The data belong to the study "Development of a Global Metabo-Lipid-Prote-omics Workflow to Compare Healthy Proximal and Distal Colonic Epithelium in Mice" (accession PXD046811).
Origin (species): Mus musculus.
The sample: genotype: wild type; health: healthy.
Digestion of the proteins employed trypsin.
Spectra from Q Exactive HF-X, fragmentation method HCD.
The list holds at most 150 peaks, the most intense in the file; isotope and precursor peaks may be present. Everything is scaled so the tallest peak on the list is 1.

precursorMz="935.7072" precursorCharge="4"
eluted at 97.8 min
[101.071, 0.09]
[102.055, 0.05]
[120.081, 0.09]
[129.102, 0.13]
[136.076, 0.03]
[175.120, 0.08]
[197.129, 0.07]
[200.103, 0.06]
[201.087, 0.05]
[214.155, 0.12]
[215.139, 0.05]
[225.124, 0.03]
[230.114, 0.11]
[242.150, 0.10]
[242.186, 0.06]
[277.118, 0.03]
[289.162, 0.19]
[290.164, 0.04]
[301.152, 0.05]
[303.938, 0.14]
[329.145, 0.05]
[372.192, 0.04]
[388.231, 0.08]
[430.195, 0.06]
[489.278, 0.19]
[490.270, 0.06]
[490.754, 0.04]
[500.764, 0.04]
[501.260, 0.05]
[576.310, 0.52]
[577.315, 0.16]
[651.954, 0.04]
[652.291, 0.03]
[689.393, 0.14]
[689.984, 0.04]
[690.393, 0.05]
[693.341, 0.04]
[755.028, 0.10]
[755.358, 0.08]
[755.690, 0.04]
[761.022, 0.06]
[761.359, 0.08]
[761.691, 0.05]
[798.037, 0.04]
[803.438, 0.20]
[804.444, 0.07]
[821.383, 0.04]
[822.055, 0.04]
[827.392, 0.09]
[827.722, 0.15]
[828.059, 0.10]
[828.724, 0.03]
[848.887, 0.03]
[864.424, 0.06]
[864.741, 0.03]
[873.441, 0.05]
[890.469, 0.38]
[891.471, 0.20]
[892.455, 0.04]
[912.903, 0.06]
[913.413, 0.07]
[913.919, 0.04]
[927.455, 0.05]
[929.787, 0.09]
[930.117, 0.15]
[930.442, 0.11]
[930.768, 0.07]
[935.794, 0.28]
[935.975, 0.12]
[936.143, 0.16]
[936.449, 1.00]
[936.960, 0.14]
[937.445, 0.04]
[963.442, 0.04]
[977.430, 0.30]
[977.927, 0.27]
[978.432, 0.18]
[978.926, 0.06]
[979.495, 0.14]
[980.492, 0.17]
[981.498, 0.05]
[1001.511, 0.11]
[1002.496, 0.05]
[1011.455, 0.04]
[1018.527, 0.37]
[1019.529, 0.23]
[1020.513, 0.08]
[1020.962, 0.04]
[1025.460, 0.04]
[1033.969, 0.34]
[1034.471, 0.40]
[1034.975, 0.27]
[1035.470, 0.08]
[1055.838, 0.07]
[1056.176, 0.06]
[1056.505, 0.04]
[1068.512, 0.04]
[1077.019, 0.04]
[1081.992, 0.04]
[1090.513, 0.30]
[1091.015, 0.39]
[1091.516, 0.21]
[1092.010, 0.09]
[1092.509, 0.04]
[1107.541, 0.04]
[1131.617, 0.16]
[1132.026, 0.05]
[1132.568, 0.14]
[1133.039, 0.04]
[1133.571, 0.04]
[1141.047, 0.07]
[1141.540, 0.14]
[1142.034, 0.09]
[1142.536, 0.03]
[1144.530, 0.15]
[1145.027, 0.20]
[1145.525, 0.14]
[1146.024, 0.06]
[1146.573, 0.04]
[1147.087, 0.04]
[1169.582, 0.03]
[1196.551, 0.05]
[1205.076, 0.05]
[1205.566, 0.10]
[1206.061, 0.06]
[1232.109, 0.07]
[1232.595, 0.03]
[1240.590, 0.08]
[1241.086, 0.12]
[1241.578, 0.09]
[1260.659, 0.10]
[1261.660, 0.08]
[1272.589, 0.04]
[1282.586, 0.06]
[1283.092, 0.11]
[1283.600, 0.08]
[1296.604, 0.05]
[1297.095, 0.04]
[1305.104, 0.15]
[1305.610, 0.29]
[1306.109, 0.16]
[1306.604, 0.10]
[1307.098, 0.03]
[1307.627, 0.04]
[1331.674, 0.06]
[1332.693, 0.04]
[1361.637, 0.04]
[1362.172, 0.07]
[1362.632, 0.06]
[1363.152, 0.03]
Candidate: LKNSC[+57.0215]ISEEERDAYEELLTQAEIQSNISTVNR
Match probability: 99%
Molecular formula: C155H255N45O60S | Monoisotopic mass: 3738.8007 Da | Precursor error: -0.3 ppm | Explained intensity: 62% | Bonds covered: 18 of 31 | Observed mass: 3738.800 Da
Fragment assignments: 175.12 y1; 289.16 y2; 388.23 y3; 489.28 y4; 576.31 y5; 689.39 y6; 803.44 y7; 890.47 y8; 1018.53 y9; 1131.62 y10; 1260.66 y11; 242.19 b2; 912.90 b15²⁺; 977.43 b16²⁺; 651.95 b16³⁺; 1033.97 b17²⁺; 1090.51 b18²⁺; 1141.05 b19²⁺; 761.02 b19³⁺; 1205.08 b20²⁺; 1240.59 b21²⁺; 827.39 b21³⁺; 1305.10 b22²⁺; 1361.64 b23²⁺; 873.44 y8-NH3; 1001.51 y9-NH3; 500.76 y9-H2O²⁺; 501.26 y9-NH3²⁺; 1025.46 b17-NH3²⁺; 1081.99 b18-NH3²⁺; 1132.03 b19-H2O²⁺; 1196.55 b20-NH3²⁺; 1296.60 b22-NH3²⁺; 197.13 internal-LT-H2O; 200.10 internal-QA; 201.09 internal-AE; 214.16 internal-IQ-CO; 215.14 internal-LT; 230.11 internal-TQ; 242.15 internal-IQ; 301.15 internal-TQA; 329.15 internal-QAE; 430.20 internal-TQAE; 101.07 imm Q; 102.06 imm E; 136.08 imm Y; 290.16 y2 iso1; 577.32 y5 iso1; 652.29 b16³⁺ iso1; 690.39 y6 iso1; 761.36 b19³⁺ iso1; 761.69 b19³⁺ iso2; 804.44 y7 iso1; 827.72 b21³⁺ iso1; 828.06 b21³⁺ iso2; 891.47 y8 iso1; 913.41 b15²⁺ iso1; 913.92 b15²⁺ iso2; 977.93 b16²⁺ iso1; 978.43 b16²⁺ iso2; 978.93 b16²⁺ iso3; 1019.53 y9 iso1; 1034.47 b17²⁺ iso1; 1034.98 b17²⁺ iso2; 1035.47 b17²⁺ iso3; 1091.02 b18²⁺ iso1; 1091.52 b18²⁺ iso2; 1092.01 b18²⁺ iso3; 1141.54 b19²⁺ iso1; 1142.03 b19²⁺ iso2; 1142.54 b19²⁺ iso3; 1241.09 b21²⁺ iso1; 1241.58 b21²⁺ iso2; 1261.66 y11 iso1; 1297.10 b22-NH3²⁺ iso1; 1305.61 b22²⁺ iso1; 1306.11 b22²⁺ iso2; 1306.60 b22²⁺ iso3